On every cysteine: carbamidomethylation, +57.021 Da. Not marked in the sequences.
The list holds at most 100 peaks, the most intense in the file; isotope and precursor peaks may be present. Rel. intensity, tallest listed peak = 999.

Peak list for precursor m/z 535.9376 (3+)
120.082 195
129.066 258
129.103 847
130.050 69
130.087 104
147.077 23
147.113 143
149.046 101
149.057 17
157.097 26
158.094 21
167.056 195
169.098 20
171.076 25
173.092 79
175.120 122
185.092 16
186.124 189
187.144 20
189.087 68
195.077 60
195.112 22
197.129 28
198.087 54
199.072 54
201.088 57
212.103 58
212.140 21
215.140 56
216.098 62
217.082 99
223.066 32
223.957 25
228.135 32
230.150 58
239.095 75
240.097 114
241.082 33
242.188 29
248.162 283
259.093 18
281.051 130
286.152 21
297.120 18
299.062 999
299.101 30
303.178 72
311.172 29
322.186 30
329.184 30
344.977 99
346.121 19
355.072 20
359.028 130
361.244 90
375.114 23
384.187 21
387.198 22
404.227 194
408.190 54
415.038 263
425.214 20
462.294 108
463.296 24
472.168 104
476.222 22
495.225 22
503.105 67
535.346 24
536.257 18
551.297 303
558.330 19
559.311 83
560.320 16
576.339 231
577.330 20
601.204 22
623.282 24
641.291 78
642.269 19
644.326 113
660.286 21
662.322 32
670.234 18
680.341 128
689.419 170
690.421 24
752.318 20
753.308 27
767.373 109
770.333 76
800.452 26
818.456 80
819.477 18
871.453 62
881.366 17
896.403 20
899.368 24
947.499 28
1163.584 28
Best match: EQGKSEEELNTLTK
Confidence: 0.99
Mods: none; Calculated mass: 1604.7893 Da; Precursor error: +1.0 ppm; Cleavages seen: 9 of 13; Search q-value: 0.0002; Organism: Sordaria macrospora; Measured neutral mass: 1604.791 Da
Peak assignments: 129.103 -> y1-18, 130.087 -> y1-17, 147.113 -> y1, 230.150 -> y2-18, 240.097 -> b2-18, 241.082 -> b2-17, 248.162 -> y2, 297.120 -> b3-18, 311.172 -> int LNT-18, 329.184 -> int LNT, 361.244 -> y3, 425.214 -> b4-18, 462.294 -> y4, 463.296 -> y4 iso1, 558.330 -> y5-18, 559.311 -> y5-17, 560.320 -> y5-17 iso1, 576.339 -> y5, 623.282 -> b11^2+, 641.291 -> b6-18, 642.269 -> b6-17, 689.419 -> y6, 690.421 -> y6 iso1, 770.333 -> b7-18, 800.452 -> y7-18, 818.456 -> y7, 899.368 -> b8-18, 947.499 -> y8, 1163.584 -> y10

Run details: Sample source (organism): Sordaria macrospora. The sample: genotype: wild type; medium: SWG medium. Enzyme used for proteolysis: trypsin. The measurements used Q Exactive HF as the mass spectrometer and HCD for fragmentation.